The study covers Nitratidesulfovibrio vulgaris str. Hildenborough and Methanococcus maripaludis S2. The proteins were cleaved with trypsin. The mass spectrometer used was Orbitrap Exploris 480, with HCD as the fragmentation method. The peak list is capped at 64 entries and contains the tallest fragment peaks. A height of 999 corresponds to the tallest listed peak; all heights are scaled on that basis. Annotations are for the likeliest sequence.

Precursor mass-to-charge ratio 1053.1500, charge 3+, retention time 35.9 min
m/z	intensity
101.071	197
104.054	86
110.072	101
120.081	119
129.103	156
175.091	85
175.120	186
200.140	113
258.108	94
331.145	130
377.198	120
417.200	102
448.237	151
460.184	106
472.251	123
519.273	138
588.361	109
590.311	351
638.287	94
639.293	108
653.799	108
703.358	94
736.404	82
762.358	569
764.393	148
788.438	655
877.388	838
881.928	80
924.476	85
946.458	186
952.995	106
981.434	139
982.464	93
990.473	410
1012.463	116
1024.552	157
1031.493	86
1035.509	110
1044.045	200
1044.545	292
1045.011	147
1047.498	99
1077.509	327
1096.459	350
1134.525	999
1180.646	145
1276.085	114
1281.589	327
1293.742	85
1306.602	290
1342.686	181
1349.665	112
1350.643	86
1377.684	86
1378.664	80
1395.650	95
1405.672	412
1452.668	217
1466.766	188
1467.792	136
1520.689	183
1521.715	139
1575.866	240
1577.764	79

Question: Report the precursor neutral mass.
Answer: 3156.428 Da, from (m/z − 1.00728) × 3.

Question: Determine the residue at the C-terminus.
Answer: Residue: arginine (R).

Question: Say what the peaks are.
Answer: 175.120 -> y1 +R | 377.198 -> y3 +AM | 448.237 -> y4 +A | 519.273 -> y5 +A | 590.311 -> y6 +A | 762.358 -> y8 +GD | 877.388 -> y9 +D | 990.473 -> y10 +I | 1077.509 -> y11 +S | 1134.525 -> y12 +G | 1281.589 -> y13 +F | 1395.650 -> y14 +N | 1452.668 -> y15 +G | 1031.493 -> y21 2+ | 1276.085 -> y25 2+ | 331.145 -> b3 +MAQ | 460.184 -> b4 +E | 981.434 -> b8 | 1096.459 -> b9 +D | 1306.602 -> b11 +PL | 653.799 -> b11 2+ | 1405.672 -> b12 +V | 1520.689 -> b13 +D | 1012.463 -> b18 2+ | 175.091 -> a2 | 258.108 -> internal-QE | 101.071 -> Q immonium | 104.054 -> M immonium | 120.081 -> F immonium

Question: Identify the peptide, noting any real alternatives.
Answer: MAQEFSMRDPLVDGQGNFGSIDGDAAAAMR
Est. probability: 99%

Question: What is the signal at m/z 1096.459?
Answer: m/z 1096.459 corresponds to b9, i.e. the first 9 residues (MAQEFSMRD), charge 1+.

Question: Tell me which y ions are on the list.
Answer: y1, y3, y4, y5, y6, y8, y9, y10, y11, y12, y13, y14, y15, y21 and y25.

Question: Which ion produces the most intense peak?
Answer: m/z 1134.525 is due to y12, that is, the last 12 residues (GSIDGDAAAAMR), charge 1+.

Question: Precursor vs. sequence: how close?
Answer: Calc. m/z 1053.1427, error +6.9 ppm.